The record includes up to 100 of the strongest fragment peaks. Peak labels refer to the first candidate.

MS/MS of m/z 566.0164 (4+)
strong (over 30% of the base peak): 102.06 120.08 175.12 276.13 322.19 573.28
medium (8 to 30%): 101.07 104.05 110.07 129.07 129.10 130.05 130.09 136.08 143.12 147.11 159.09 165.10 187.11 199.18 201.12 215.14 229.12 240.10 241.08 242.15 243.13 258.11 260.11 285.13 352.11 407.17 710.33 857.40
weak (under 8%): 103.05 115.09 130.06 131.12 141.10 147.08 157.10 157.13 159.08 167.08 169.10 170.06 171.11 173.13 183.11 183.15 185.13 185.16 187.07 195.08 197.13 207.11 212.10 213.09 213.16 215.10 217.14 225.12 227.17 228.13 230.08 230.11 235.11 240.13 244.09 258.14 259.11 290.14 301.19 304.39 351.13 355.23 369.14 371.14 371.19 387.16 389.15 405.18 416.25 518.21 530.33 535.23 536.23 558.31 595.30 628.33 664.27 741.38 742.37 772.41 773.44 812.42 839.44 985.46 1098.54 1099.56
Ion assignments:
- y1 +R, 175.12
- y2 +D, 290.14
- y4 +PW, 573.28
- y5 +H, 710.33
- y6 +F, 857.40
- y7 +Q, 985.46
- y8 +L, 1098.54
- b2 +FQ, 276.13
- b3 +M, 407.17
- b4 +Q, 535.23
- b5 +E, 664.27
- b2-NH3, 259.11
- b4-NH3, 518.21
- int(LLQ), 355.23
- int(MQE-H2O), 371.14
- int(QEL), 371.19
- int(MQE), 389.15
- int(HPWD), 536.23
- immonium Q, 101.07
- immonium E, 102.06
- immonium M, 104.05
- immonium H, 110.07
- immonium F, 120.08
- immonium W, 159.09
Plausible peptides:
  FQMQEEQELLQFHPWDR: confident
Modified residues: none; Mass error: -0.3 ppm; Share of listed intensity explained: 48%; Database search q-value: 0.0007; Protein: Ubiquinol-cytochrome c reductase complex 14 kDa protein (PCOR1329_LOCUS30699, A0ABN9SM30); Protein positions: 148-164; Observed mass: 2260.036 Da

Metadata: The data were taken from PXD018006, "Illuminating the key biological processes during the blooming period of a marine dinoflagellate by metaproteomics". The specimen is from Prorocentrum donghaiense. Sample conditions: material: cells (field phytoplankton); setting: coastal sea, dinoflagellate bloom area; extract: tryptic peptides, high-pH reversed-phase fraction. Protein digestion was performed with trypsin. Spectra were recorded on Q Exactive HF using HCD fragmentation.